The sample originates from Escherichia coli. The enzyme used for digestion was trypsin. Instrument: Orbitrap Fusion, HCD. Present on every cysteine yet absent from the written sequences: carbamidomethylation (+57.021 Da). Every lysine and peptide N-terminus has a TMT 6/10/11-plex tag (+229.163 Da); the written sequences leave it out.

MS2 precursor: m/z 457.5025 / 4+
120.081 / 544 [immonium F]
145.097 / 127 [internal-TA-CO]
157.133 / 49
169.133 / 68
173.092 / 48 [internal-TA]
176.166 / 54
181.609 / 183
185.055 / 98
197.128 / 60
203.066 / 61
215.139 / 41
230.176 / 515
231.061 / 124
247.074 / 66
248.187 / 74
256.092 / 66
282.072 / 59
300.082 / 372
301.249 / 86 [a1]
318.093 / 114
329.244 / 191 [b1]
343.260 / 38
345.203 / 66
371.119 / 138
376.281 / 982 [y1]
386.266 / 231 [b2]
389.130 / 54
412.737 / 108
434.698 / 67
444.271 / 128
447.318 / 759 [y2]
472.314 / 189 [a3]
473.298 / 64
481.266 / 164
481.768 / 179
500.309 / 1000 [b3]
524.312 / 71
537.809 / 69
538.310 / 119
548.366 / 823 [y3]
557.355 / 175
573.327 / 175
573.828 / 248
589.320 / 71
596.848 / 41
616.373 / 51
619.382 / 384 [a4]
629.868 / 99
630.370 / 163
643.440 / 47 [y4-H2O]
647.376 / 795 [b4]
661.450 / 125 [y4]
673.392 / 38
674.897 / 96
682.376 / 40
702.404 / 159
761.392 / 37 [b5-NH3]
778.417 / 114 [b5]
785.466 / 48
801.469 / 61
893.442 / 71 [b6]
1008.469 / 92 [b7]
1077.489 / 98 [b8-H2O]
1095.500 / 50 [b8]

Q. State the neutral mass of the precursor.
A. 1825.981 Da. Working: subtract the proton mass 1.00728 from the m/z, then multiply by 4.

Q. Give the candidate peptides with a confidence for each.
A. VGNFMDDSAITAK
Confidence: 99%

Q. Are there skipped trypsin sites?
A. No missed sites.